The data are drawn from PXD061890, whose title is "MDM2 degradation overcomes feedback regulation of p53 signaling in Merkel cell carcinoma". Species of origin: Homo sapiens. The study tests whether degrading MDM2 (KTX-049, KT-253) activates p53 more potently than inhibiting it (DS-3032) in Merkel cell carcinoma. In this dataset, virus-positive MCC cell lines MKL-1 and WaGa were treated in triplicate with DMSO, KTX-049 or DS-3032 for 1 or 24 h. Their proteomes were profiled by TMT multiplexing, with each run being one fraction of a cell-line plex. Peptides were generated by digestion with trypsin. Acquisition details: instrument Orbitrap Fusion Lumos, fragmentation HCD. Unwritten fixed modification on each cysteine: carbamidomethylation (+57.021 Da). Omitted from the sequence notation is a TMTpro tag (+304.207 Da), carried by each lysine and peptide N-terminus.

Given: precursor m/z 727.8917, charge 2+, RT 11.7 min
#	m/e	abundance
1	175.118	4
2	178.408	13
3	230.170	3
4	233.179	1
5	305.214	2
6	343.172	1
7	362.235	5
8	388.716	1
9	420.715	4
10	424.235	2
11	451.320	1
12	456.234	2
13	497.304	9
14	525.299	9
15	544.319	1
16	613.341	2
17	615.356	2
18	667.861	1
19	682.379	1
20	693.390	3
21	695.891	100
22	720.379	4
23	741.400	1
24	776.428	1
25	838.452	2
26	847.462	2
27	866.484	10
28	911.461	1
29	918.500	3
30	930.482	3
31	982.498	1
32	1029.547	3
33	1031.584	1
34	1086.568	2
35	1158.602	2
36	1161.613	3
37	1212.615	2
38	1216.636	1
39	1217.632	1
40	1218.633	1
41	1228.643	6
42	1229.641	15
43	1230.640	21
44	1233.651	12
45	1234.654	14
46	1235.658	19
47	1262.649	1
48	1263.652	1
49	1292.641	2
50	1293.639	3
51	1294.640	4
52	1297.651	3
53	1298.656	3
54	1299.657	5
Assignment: GYPAM(ox)AAINAR, 0.90
Modified residues: oxidation on M5
Error: +1.1 ppm
Explained intensity: 51%
Bonds covered: 7 of 10
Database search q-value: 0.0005
Measured neutral mass: 1453.769 Da
Termini: one end was not made by the enzyme
Peak identities: 175.118 is y1, 544.319 is y5, 615.356 is y6, 930.482 is y9, 362.235 is b1, 525.299 is b2, 693.390 is b4, 911.461 is b6, 982.498 is b7, 343.172 is y3-NH3, 866.484 is y9-CH4SO, 1029.547 is y10-CH4SO, 776.428 is b5-CH4SO, 847.462 is b6-CH4SO, 918.500 is b7-CH4SO, 1031.584 is b8-CH4SO, 1262.649 is b10-H2O, 497.304 is a2, 695.891 is prec-CH4SO^2, 305.214 is tag ion, 1263.652 is b10-H2O+i